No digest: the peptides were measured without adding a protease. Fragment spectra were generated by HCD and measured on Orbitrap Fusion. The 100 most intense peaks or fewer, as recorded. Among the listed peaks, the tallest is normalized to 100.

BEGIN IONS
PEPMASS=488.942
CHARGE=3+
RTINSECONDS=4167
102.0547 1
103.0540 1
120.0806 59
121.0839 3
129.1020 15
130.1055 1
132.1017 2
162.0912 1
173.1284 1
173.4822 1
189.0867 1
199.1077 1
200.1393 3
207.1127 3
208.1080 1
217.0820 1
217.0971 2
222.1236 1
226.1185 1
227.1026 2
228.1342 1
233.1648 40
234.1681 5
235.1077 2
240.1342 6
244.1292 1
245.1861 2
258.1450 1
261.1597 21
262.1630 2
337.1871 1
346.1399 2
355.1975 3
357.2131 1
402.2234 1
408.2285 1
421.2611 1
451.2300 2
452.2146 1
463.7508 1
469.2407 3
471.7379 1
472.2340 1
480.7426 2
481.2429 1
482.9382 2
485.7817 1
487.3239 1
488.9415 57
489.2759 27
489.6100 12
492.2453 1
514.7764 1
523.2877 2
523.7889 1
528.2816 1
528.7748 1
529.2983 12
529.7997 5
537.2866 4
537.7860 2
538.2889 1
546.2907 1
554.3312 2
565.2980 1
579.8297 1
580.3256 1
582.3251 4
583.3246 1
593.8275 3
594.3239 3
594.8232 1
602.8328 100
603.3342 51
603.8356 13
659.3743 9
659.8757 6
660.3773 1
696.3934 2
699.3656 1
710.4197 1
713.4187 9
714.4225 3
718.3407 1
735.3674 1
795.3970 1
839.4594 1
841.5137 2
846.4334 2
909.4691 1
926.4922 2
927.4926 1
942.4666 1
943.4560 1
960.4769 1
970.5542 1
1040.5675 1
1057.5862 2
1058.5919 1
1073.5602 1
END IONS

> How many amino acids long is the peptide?
12 residues in total.

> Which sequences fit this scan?
FLFSEKPEKNLL
Est. probability: 0.99

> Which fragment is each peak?
  602.8328 y10++
  120.0806 Imm-F
  488.9415 parent+++
  603.3342 y10++ M+1
  233.1648 a2
  489.2759 parent+++ M+1
  261.1597 b2
  603.8356 y10++ M+2
  489.6100 parent+++ M+2
  529.2983 y9++
  659.3743 y11++
  713.4187 y6
  240.1342 EK-H2O internal
  659.8757 y11++ M+1
  529.7997 y9++ M+1
  234.1681 a2 M+1
  582.3251 PEKNL internal
  121.0839 Imm-F M+1
  355.1975 EKP internal
  207.1127 FS-CO internal
  469.2407 PEKN internal
  593.8275 y10-H2O++
  594.3239 y10-H2O++ M+1
  714.4225 y6 M+1
  200.1393 NL-CO internal
  227.1026 PE internal
  480.7426 b8-H2O++
  262.1630 b2 M+1
  235.1077 FS internal
  217.0971 FS-H2O internal
  841.5137 y7
  696.3934 y6-NH3
  245.1861 y2
  132.1017 y1
  482.9382 parent-H2O+++
  1057.5862 y9
  960.4769 b8-H2O
  408.2285 b3
  660.3773 y11++ M+2
  485.7817 y8++
  487.3239 y4
  102.0547 Imm-E
  228.1342 NL internal
  421.2611 y7++
  402.2234 y10+++
  189.0867 SE-CO internal
  258.1450 EK internal
  337.1871 EKP-H2O internal
  357.2131 y6++
  970.5542 y8
  199.1077 PE-CO internal
  594.8232 y10-H2O++ M+2
  1040.5675 y9-NH3
  1058.5919 y9 M+1
  217.0820 SE internal
  481.2429 b8-H2O++ M+1
  583.3246 PEKNL internal M+1
  492.2453 FSEK internal
  735.3674 b6-NH3